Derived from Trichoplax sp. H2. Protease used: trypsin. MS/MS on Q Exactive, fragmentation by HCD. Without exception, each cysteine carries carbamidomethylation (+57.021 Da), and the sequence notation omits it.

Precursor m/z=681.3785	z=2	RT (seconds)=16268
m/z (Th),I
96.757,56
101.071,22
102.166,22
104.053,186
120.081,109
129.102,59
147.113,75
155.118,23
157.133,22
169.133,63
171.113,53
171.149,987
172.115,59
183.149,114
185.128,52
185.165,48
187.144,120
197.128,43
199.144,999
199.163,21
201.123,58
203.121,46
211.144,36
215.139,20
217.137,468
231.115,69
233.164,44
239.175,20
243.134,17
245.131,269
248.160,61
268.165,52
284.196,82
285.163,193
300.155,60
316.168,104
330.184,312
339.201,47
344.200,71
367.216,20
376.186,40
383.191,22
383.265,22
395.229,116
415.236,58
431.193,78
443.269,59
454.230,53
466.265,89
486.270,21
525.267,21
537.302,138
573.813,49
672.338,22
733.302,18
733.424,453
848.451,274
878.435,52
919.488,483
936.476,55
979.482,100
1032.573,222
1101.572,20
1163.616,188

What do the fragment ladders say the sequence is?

A neutral mass of 1360.742 Da follows from the precursor at m/z 681.3785 with charge 2+.

Start at 19.018 (water plus a proton) and follow the y series from the C-terminus:
y1 147.113: +128.095 = K
y2 248.160: +101.047 = T
y3 395.229: +147.069 = F
y4 466.265: +71.036 = A
y5 537.302: +71.037 = A
y7 733.424: +196.122 = a gap consistent with P + V
y8 848.451: +115.027 = D
y9 919.488: +71.037 = A
y10 1032.573: +113.085 = L/I
y11 1163.616: +131.043 = M
MH+ - last y ion: 198.13 = a mass that would fit V + V

With a proton (1.007) as the starting point, the b ladder from the N-terminus reads:
b2 199.144: +198.137 = a mass that would fit V + V
b3 330.184: +131.040 = M
b4 443.269: +113.085 = L/I

What the steps support is <gap 198.137>MLAD<gap 196.122>AAFTK; they leave the rest open. L is written for L/I.

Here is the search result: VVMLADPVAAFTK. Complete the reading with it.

- VV: calculated 198.137, observed 198.137
- PV: calculated 196.121, observed 196.122
Total: 1360.742 Da calculated, 1360.742 Da from the precursor.

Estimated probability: 0.99
Fragment annotation: 147.11: y1 | 248.16: y2 | 395.23: y3 | 466.27: y4 | 537.30: y5 | 733.42: y7 | 367.22: y7^2+ | 848.45: y8 | 919.49: y9 | 1032.57: y10 | 1163.62: y11 | 199.14: b2 | 330.18: b3 | 443.27: b4 | 129.10: y1-H2O | 171.15: a2 | 157.13: int(LA-CO) | 169.13: int(PV-CO) | 171.11: int(VA) | 185.13: int(LA) | 197.13: int(PV) | 203.12: int(VM-CO) | 217.14: int(ML-CO) | 231.12: int(VM) | 245.13: int(ML) | 268.17: int(PVA) | 300.16: int(LAD) | 316.17: int(MLA) | 339.20: int(PVAA) | 344.20: int(VML) | 383.19: int(ADPV) | 415.24: int(VMLA) | 431.19: int(MLAD) | 486.27: int(PVAAF) | 104.05: imm M | 120.08: imm F